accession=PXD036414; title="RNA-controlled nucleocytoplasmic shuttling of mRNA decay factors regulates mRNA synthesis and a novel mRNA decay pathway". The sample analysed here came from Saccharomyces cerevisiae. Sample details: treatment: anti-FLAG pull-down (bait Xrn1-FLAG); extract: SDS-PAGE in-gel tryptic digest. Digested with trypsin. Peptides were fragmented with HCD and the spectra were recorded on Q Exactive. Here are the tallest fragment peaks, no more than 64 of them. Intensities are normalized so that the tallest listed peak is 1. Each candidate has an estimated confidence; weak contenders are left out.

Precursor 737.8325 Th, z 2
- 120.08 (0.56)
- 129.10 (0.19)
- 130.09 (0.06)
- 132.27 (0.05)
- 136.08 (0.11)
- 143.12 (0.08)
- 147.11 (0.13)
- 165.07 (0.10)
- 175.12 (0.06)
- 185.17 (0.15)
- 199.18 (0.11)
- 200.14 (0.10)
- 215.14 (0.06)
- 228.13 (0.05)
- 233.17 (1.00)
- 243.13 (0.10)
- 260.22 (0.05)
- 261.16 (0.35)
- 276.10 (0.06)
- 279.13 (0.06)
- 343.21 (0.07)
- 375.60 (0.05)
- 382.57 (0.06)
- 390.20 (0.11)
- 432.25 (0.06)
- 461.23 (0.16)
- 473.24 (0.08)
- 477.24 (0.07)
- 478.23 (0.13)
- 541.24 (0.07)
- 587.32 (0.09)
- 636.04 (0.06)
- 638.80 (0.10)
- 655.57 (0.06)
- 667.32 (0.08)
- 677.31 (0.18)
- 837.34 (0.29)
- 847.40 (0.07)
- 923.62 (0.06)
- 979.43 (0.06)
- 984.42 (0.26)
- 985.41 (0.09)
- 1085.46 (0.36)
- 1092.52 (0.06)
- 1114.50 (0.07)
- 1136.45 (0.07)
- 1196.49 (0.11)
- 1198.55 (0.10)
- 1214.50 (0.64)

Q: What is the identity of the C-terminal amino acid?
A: The residue is lysine (K).

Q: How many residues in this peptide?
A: 12 residues long.

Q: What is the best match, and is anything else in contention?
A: FIETFC(cam)TDANEK
Conf.: high, 99%

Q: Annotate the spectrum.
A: 120.08 -> imm. F; 129.10 -> y1-H2O; 130.09 -> y1-NH3; 147.11 -> y1; 215.14 -> internal IE-CO; 233.17 -> a2; 243.13 -> internal IE; 261.16 -> b2; 390.20 -> b3; 461.23 -> y4; 473.24 -> b4-H2O; 677.31 -> y6; 837.34 -> y7; 1085.46 -> b9; 1196.49 -> y10-H2O; 1214.50 -> y10